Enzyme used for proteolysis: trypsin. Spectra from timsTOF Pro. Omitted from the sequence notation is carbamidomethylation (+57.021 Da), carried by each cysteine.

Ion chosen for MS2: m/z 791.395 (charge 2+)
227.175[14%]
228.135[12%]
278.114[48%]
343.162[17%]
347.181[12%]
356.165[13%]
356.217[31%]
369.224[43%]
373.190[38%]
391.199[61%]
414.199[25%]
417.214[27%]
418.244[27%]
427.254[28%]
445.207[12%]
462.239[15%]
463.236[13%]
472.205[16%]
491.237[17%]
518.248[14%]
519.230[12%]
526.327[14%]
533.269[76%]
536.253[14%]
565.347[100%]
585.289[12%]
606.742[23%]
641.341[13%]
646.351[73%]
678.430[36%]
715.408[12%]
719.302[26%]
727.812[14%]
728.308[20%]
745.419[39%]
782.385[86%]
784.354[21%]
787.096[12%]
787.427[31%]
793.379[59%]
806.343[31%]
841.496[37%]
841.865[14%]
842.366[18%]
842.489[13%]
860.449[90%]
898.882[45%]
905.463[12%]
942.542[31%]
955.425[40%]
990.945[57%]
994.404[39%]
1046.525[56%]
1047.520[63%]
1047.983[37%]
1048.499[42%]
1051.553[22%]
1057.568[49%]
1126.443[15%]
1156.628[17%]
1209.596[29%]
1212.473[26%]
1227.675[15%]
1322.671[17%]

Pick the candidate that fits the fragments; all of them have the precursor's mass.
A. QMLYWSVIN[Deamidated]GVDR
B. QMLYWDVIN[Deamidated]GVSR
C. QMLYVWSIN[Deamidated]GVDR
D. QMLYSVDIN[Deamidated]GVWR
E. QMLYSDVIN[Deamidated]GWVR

Pick B, QMLYWDVIN[Deamidated]GVSR. Matched b and y ions per candidate: 6 for A, 10 for B, 5 for C, 5 for D and 5 for E.

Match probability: 0.99
Peak assignments:
356.17  b3-NH3
373.19  b3
418.24  y4
463.24  internal LYW
518.25  b4-H2O
519.23  b4-NH3
533.27  y5
536.25  b4
646.35  y6
745.42  y7
782.39  p-H2O 2+
860.45  y8
1046.53  y9
1047.52  y9 isotope
1209.60  y10
1322.67  y11